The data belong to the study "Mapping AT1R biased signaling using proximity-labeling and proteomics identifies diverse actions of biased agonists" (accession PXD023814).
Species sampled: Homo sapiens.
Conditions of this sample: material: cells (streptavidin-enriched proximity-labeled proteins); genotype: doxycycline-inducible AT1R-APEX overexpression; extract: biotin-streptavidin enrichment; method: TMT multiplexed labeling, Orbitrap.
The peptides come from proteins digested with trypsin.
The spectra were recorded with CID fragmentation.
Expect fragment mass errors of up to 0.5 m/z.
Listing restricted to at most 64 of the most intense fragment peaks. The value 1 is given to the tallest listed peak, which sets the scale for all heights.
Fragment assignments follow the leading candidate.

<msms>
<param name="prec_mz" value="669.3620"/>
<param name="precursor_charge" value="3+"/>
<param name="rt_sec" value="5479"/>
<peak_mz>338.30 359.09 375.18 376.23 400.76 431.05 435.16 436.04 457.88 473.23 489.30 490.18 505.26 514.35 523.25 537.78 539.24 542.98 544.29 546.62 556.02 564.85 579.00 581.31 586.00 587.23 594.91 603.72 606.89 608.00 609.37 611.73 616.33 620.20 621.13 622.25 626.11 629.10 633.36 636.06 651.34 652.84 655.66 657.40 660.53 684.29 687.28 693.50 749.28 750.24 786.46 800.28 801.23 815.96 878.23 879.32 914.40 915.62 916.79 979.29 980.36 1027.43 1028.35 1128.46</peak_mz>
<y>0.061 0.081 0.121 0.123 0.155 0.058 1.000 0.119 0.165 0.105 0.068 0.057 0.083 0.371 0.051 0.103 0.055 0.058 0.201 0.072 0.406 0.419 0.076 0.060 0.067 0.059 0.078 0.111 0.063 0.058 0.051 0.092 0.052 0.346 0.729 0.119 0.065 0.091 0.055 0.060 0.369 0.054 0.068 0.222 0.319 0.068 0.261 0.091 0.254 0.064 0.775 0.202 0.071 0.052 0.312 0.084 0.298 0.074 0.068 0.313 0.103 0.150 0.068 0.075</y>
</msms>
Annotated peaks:
y3 +PYR: 435.16
y4 +W: 621.13
y5 +Q: 749.28
y5^2: 375.18
y6 +E: 878.23
y7 +T: 979.29
y8^2 +L: 546.62
y9^2 +N: 603.72
y10^2 +I: 660.53
b4: 687.28
b5 +I: 800.28
b5^2: 400.76
b6 +N: 914.40
b7 +L: 1027.43
b7^2: 514.35
b8 +T: 1128.46
b8^2: 564.85
b9^2 +E: 629.10
b10^2 +Q: 693.50
b11^2 +W: 786.46
y8-H2O^2: 537.78
y10-H2O^2: 651.34
b7-H2O^2: 505.26
b9-H2O^2: 620.20
b10-H2O^2: 684.29
a3: 473.23
y3 isotope: 436.04
y4 isotope: 622.25
y5 isotope: 750.24
b5 isotope: 801.23
y6 isotope: 879.32
y7 isotope: 980.36
b7 isotope: 1028.35
Top candidate: [TMT6plex]-LASWINLTEQWPYR, confident
Modifications: a TMT 6/10/11-plex tag on the N-terminus
Elemental formula: C92[13C]4H141N22[15N]O24
Calculated monoisotopic mass: 2005.0624 Da
Precursor error: +0.9 ppm
Explained intensity: 74%
Bond coverage: 8 of 13
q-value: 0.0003
Protein: Kinase D-interacting substrate of 220 kDa (KIDINS220, Q9ULH0)
Protein positions: 965-978
Taxon: Homo sapiens
Neutral mass: 2005.064 Da